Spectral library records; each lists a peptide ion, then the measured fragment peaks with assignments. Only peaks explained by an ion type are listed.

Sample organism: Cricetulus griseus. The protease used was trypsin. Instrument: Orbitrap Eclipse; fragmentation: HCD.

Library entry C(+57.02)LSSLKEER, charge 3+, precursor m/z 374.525
- 133.04 | 28 a1
- 147.08 | 7 internal-SS-CO
- 173.13 | 7 internal-LS-CO
- 175.07 | 8 internal-SS
- 175.12 | 17 y1
- 201.12 | 4 internal-LS
- 246.13 | 56 a2
- 272.64 | 8 y4-NH3²⁺
- 274.12 | 6 b2
- 281.15 | 9 y4²⁺
- 304.16 | 20 y2
- 337.70 | 17 y5²⁺
- 361.16 | 5 b3
- 368.52 | 17 p-H2O³⁺
- 372.21 | 5 y6-H2O²⁺
- 372.70 | 4 y6-NH3²⁺
- 381.21 | 35 y6²⁺
- 415.20 | 4 y3-H2O
- 415.72 | 14 y7-H2O²⁺
- 416.22 | 5 y7-NH3²⁺
- 424.73 | 100 y7²⁺
- 430.17 | 5 b4-H2O
- 433.20 | 52 y3
- 481.27 | 31 y8²⁺
- 561.30 | 40 y4
- 674.38 | 14 y5
- 761.41 | 8 y6
Estimated probability: 0.99

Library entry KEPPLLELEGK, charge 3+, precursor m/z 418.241
- 147.11 | 57 y1
- 186.12 | 21 y2-H2O
- 204.13 | 100 y2
- 300.16 | 28 internal-LEG
- 315.17 | 33 y3-H2O
- 333.18 | 22 y3
- 355.20 | 33 b3
- 446.26 | 33 y4
- 452.25 | 41 b4
- 557.29 | 16 y5-H2O
- 565.33 | 70 b5
- 575.30 | 60 y5
- 678.42 | 15 b6
- 688.38 | 35 y6
Estimated probability: 0.99

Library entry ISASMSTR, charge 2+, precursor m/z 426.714
- 173.13 | 31 a2
- 175.12 | 65 y1
- 183.11 | 17 b2-H2O
- 201.12 | 32 b2
- 494.24 | 12 y4
- 581.27 | 29 y5
- 652.31 | 78 y6
- 739.33 | 100 y7
Estimated probability: 0.99